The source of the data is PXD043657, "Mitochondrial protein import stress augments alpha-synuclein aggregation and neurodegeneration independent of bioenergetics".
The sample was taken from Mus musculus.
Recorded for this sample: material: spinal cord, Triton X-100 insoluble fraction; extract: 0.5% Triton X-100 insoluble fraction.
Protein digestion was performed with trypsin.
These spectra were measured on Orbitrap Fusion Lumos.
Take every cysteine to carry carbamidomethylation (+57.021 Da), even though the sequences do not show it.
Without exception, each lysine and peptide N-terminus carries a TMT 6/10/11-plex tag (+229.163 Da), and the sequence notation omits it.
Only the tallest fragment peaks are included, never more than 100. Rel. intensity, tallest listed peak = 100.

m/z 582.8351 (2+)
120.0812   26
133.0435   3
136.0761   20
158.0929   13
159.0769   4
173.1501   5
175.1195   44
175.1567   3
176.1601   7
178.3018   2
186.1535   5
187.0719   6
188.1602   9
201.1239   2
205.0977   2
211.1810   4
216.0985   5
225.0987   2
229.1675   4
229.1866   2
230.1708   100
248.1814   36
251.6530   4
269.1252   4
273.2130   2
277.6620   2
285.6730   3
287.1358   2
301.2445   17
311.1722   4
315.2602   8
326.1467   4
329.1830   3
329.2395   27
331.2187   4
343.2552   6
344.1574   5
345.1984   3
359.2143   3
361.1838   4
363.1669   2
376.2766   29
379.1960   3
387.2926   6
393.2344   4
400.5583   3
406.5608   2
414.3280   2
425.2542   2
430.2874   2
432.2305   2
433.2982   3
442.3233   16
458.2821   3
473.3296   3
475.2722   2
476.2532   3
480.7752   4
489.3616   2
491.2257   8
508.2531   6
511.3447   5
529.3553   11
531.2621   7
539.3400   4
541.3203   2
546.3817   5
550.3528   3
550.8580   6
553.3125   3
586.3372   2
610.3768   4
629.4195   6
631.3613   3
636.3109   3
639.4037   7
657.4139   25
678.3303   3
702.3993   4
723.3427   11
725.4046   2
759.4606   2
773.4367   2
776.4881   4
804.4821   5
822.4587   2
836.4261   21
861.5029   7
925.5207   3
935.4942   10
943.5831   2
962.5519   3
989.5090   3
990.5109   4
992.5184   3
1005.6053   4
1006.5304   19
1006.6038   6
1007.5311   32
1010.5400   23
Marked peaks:
175.1195 y1
361.1838 y3
508.2531 y4
636.3109 y5
723.3427 y6
836.4261 y7
329.2395 b1
442.3233 b2
529.3553 b3
657.4139 b4
804.4821 b5
861.5029 b6
158.0929 y1-NH3
287.1358 y2-NH3
344.1574 y3-NH3
491.2257 y4-NH3
511.3447 b3-H2O
639.4037 b4-H2O
301.2445 a1
414.3280 a2
629.4195 a4
776.4881 a5
311.1722 int LSQ-H2O
329.1830 int LSQ
363.1669 int SQF
476.2532 int LSQF
120.0812 F immonium
230.1708 whole tag
Peptide: VLSQFGER
Match confidence: very high, 99%
Modifications: only the fixed ones; Chemical formula: C49[13C]4H86N13[15N]O15; Error: +4.7 ppm; Intensity explained: 49%; Bonds covered: 7 of 7; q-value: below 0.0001; Protein match: Nischarin (Nisch, Q80TM9); Residues: 426-433; Taxon: Mus musculus; Neutral mass: 1163.656 Da; Stretches of unproven order: none